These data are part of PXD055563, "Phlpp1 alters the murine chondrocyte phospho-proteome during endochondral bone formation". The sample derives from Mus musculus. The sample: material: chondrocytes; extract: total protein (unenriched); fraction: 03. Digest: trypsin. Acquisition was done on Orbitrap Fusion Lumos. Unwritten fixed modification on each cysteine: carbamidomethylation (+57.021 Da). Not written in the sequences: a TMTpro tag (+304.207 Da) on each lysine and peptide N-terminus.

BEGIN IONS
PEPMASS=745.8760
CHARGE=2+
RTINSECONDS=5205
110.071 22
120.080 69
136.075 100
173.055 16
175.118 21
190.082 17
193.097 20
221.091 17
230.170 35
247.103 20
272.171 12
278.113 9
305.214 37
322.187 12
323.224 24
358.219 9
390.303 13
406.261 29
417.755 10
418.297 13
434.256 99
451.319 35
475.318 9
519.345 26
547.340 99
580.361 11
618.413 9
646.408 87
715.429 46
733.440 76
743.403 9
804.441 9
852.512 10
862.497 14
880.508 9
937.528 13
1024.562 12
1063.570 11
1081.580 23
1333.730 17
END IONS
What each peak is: 120.080: imm. F, 136.075: imm. Y, 173.055: y2-NH3, 190.082: y2, 193.097: int(GY-CO), 221.091: int(GY), 247.103: y3, 278.113: int(GYG), 305.214: whole tag, 406.261: a1, 434.256: b1, 519.345: a2, 547.340: b2, 618.413: a3, 646.408: b3, 715.429: b4-H2O, 733.440: b4, 852.512: a5, 862.497: b5-H2O, 880.508: b5, 937.528: b6, 1024.562: b7, 1063.570: b8-H2O, 1081.580: b8
Plausible peptides: {"EIVSFGSGYGGN": 0.99}
Monoisotopic mass: 1489.7374 Da; Share of listed intensity explained: 77%; Backbone bonds with an ion: 10 of 11; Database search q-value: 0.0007; From protein: Phosphoenolpyruvate carboxykinase [GTP], mitochondrial (Pck2, Q8BH04); Location: 245-256; Order taken from the database: G11-N12